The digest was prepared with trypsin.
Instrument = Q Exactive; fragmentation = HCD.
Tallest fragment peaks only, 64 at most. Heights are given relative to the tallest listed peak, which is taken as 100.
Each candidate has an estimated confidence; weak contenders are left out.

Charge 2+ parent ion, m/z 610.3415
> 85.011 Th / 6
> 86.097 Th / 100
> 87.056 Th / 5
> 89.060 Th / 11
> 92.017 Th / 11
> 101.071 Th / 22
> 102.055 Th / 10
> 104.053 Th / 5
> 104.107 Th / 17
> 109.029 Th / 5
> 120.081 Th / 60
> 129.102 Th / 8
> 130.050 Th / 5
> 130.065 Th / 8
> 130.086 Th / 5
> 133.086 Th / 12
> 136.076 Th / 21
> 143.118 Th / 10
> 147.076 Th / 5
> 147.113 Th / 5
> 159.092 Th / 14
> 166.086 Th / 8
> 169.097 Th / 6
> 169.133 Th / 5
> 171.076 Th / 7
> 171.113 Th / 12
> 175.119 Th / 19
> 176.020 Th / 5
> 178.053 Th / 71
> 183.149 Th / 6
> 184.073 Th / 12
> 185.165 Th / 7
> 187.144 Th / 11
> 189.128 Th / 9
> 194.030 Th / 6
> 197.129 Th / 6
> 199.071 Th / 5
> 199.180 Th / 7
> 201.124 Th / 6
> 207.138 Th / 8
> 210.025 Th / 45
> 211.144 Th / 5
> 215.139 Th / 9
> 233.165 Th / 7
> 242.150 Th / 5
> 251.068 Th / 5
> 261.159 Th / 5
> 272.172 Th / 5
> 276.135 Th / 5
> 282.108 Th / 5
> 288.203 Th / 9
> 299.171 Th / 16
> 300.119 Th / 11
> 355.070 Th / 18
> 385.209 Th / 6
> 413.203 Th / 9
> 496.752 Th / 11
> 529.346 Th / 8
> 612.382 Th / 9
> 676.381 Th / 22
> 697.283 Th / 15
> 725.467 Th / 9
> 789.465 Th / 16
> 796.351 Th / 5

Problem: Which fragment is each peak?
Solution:
86.097 → Imm-L/I
101.071 → Imm-Q
102.055 → a1
104.053 → Imm-M
175.119 → y1
199.071 → b2-H2O
288.203 → y2
300.119 → b3-H2O
413.203 → b4-H2O
529.346 → y4
612.382 → y5-CH4SO
676.381 → y5
725.467 → y6-CH4SO
789.465 → y6

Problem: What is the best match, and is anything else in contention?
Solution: {"ESTLIM(ox)QLLR": "99%"}

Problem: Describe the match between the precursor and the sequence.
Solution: m/z calculated: 610.3394. Resulting error: +3.5 ppm.

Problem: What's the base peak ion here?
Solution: m/z 86.097 represents Imm-L/I, namely the immonium ion of leucine or isoleucine.

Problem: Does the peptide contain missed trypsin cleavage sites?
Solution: No missed sites.

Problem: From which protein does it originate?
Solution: 14-3-3 domain-containing protein (PLOB_00047450, A0ABN8PT63), residues 204 to 213.